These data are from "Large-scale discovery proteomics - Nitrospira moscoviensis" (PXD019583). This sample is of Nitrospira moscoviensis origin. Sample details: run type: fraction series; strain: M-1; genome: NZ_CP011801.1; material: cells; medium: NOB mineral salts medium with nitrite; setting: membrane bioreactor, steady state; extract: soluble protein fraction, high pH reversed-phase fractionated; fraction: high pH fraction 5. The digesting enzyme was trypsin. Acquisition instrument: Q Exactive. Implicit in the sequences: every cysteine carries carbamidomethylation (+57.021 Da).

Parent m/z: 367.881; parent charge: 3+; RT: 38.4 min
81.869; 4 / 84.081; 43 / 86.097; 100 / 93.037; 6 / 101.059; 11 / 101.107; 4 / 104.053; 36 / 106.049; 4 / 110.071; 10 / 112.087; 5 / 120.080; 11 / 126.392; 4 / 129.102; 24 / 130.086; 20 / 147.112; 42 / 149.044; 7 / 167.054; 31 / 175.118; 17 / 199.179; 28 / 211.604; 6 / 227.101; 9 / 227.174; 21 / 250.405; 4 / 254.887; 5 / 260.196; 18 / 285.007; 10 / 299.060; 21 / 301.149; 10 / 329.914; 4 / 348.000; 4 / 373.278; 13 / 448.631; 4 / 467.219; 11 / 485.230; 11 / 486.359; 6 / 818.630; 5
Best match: KDGPSMLLIK
Match probability: 0.99
Other candidates: none in contention
Mods: none
Chemical formula: C49H88N12O14S
Backbone bonds with an ion: 6 of 9
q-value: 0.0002
Residues whose order the peaks leave open: K1-G3, P4-S5
Fragment matches:
81.869; 4 <?> / 84.081; 43 <immonium K-NH3> / 86.097; 100 <immonium L/I> / 93.037; 6 <?> / 101.059; 11 <?> / 101.107; 4 <a1> / 104.053; 36 <immonium M> / 106.049; 4 <?> / 110.071; 10 <?> / 112.087; 5 <?> / 120.080; 11 <?> / 126.392; 4 <?> / 129.102; 24 <y1-H2O> / 130.086; 20 <y1-NH3> / 147.112; 42 <y1> / 149.044; 7 <?> / 167.054; 31 <?> / 175.118; 17 <?> / 199.179; 28 <internal-LL-CO> / 211.604; 6 <?> / 227.101; 9 <b2-NH3> / 227.174; 21 <internal-LL> / 250.405; 4 <?> / 254.887; 5 <?> / 260.196; 18 <y2> / 285.007; 10 <?> / 299.060; 21 <?> / 301.149; 10 <b3> / 329.914; 4 <?> / 348.000; 4 <?> / 373.278; 13 <y3> / 448.631; 4 <?> / 467.219; 11 <b5-H2O> / 485.230; 11 <b5> / 486.359; 6 <y4> / 818.630; 5 <?>